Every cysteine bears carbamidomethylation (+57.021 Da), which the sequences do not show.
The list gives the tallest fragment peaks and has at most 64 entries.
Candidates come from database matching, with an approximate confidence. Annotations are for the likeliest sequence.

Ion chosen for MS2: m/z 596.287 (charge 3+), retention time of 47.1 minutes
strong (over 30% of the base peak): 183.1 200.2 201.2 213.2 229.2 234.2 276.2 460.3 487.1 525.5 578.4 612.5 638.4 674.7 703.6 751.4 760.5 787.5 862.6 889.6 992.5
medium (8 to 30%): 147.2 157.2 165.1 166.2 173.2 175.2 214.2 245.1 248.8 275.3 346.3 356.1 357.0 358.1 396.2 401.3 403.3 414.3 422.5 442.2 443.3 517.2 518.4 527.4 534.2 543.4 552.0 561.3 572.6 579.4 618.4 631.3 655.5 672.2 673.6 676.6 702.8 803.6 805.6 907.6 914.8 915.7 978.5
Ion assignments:
460.3	y4
638.4	b7
889.6	y9
234.2	y2
751.4	b8
525.5	b6
443.3	y4-NH3
147.2	y1
561.3	y5
618.4	y6
543.4	y5-H2O
655.5	b14-H2O^2
Interpretation: MGHAGAIIM[Oxidation]GDVGTPESK, probability 0.99
Modifications: oxidation on M9
Chemical formula: C74H123N21O26S2
Matched intensity: 21%
Organism: Deinococcus radiodurans
Observed mass: 1785.839 Da
Stretches of unproven order: M1-A6, G10-V12, P15-E16

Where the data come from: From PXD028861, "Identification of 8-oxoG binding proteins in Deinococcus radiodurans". The material is from Deinococcus radiodurans R1 = ATCC 13939 = DSM 20539. The study searches for proteins in Deinococcus radiodurans that preferentially bind RNA carrying the oxidative lesion 8-oxoG. Whole-cell lysates were pulled down with biotinylated RNA oligonucleotides carrying 8-oxoG or unmodified guanine, and the bound proteins were identified by LC-MS/MS and compared between the two baits. The digestion used trypsin. Fragmentation mode: HCD. Fragment tolerance: 0.5 m/z.